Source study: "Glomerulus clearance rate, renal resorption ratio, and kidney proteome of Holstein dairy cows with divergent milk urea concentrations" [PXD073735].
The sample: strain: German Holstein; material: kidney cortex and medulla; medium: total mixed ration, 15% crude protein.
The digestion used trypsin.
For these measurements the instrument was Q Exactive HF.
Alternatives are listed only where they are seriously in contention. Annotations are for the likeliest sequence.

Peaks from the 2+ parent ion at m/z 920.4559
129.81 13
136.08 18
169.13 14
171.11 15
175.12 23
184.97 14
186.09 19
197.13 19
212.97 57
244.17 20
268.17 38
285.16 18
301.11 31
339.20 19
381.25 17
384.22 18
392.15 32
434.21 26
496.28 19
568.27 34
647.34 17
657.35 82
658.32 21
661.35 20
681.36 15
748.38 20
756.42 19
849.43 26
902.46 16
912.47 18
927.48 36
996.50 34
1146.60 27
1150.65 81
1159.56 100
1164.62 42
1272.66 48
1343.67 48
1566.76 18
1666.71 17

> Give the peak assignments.
  136.08 Imm-Y
  186.09 b2
  244.17 y2
  268.17 internal PVA
  301.11 b3
  381.25 internal PVAI
  384.22 y4-H2O
  568.27 b6
  661.35 y7
  681.36 b7
  748.38 y8
  849.43 y9
  996.50 y10
  1159.56 y11
  1272.66 y12
  1343.67 y13

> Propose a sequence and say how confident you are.
GQDPVAIYFTSGTTGTPK (0.99)

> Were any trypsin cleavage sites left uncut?
No missed sites.

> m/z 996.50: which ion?
For m/z 996.50, the assignment is y10: the last 10 residues (FTSGTTGTPK), charge 1+.

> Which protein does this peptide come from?
medium-chain acyl-CoA ligase (ACSM5, E1BHV3), residues 221 to 238.

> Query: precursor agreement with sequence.
-4.2 ppm, based on a calculated m/z of 920.4598.